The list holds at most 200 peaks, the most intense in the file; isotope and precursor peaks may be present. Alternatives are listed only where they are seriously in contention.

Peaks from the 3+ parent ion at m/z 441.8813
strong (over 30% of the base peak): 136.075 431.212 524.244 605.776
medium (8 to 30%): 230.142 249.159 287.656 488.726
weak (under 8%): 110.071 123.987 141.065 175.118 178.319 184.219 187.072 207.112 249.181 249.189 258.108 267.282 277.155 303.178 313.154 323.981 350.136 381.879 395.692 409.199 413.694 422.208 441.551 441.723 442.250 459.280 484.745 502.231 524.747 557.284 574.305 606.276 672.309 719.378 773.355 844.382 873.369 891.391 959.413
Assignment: LYADATDDQRR, near certain, 99%
Modified residues: none; Chemical formula: C54H86N18O21; Calculated mass: 1322.6215 Da; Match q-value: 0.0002; Observed mass: 1322.622 Da; Order not fixed by the main ion series: T6-D7, Q9-R10
Identified fragments: immonium Y 136.075, y1 175.118, int AD 187.072, y3^2 230.142, a2 249.159, int ADA 258.108, b2 277.155, y4^2 287.656, int YAD 350.136, y6^2 395.692, y7-H2O^2 422.208, y7^2 431.212, y3 459.280, y8^2 488.726, y9^2 524.244, y9^2 iso1 524.747, y4-NH3 557.284, y4 574.305, y10^2 605.776, y10^2 iso1 606.276, y5-NH3 672.309, y6-NH3 773.355, y8-NH3 959.413

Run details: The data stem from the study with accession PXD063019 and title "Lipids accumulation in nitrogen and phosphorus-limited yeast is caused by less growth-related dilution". Organisms in this study: Yarrowia lipolytica and Rhodotorula toruloides. Experimental condition: strain: IFO0880; material: cells; method: label-free data-dependent acquisition, Orbitrap Fusion Lumos. The proteins were cleaved with trypsin. Peptide fragmentation: HCD.